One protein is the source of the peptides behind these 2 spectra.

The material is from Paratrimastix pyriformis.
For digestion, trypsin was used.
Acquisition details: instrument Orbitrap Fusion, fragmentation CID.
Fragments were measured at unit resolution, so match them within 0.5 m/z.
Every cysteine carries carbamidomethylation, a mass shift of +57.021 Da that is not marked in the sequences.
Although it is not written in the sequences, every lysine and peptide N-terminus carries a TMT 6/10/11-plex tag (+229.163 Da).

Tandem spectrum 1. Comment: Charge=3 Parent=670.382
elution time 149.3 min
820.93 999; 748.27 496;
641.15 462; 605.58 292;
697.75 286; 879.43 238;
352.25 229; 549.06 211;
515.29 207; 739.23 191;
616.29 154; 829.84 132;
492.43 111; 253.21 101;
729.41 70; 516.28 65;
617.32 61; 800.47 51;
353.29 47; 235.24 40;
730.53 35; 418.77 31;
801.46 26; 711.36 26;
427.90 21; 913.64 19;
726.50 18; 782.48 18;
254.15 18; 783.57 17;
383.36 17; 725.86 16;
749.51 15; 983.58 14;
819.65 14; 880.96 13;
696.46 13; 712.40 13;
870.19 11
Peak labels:
| m/z | ion |
|---|---|
| 253.21 | y2 |
| 352.25 | y3 |
| 515.29 | y4 |
| 616.29 | y5 |
| 729.41 | y6 |
| 800.47 | y7 |
| 913.64 | y8 |
| 696.46 | b5 |
| 427.90 | b7^2 |
| 983.58 | b8 |
| 492.43 | b8^2 |
| 549.06 | b9^2 |
| 605.58 | b10^2 |
| 641.15 | b11^2 |
| 697.75 | b12^2 |
| 748.27 | b13^2 |
| 829.84 | b14^2 |
| 879.43 | b15^2 |
| 235.24 | y2-H2O |
| 711.36 | y6-H2O |
| 739.23 | b13-H2O^2 |
| 820.93 | b14-H2O^2 |
| 353.29 | y3 M+1 |
| 516.28 | y4 M+1 |
| 617.32 | y5 M+1 |
| 712.40 | y6-H2O M+1 |
| 730.53 | y6 M+1 |
| 801.46 | y7 M+1 |
Best hit: APVQASAELLALTYVPH (0.99)

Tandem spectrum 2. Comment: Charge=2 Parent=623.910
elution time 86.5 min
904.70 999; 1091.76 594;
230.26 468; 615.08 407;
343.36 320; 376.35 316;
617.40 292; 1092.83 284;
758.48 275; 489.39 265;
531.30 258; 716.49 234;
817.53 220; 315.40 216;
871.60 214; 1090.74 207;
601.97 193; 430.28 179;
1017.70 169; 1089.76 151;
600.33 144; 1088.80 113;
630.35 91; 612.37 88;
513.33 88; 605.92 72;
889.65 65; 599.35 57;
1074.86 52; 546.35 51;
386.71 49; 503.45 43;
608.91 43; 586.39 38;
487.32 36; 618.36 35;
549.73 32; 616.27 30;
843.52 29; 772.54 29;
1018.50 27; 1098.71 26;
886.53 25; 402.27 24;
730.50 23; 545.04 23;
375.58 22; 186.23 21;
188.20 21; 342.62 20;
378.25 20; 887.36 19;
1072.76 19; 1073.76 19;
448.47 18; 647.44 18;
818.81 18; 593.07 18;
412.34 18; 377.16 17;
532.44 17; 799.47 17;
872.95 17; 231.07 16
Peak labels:
| m/z | ion |
|---|---|
| 376.35 | y1 |
| 489.39 | y2 |
| 617.40 | y3 |
| 716.49 | y4 |
| 817.53 | y5 |
| 904.70 | y6 |
| 343.36 | b1 |
| 430.28 | b2 |
| 531.30 | b3 |
| 630.35 | b4 |
| 758.48 | b5 |
| 871.60 | b6 |
| 599.35 | y3-H2O |
| 600.33 | y3-NH3 |
| 886.53 | y6-H2O |
| 513.33 | b3-H2O |
| 612.37 | b4-H2O |
| 315.40 | a1 |
| 402.27 | a2 |
| 503.45 | a3 |
| 730.50 | a5 |
| 843.52 | a6 |
| 615.08 | p-H2O^2 |
| 377.16 | y1 M+1 |
| 532.44 | b3 M+1 |
| 618.36 | y3 M+1 |
Best hit: ISTVQLK (0.99)

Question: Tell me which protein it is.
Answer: Acetyl-CoA synthetase (PAPYR_6378, A0ABQ8UIG0).

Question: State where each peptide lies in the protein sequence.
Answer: ISTVQLK (729-735), APVQASAELLALTYVPH (885-901).

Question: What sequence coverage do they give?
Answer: 24 of the 901 residues, or 3%.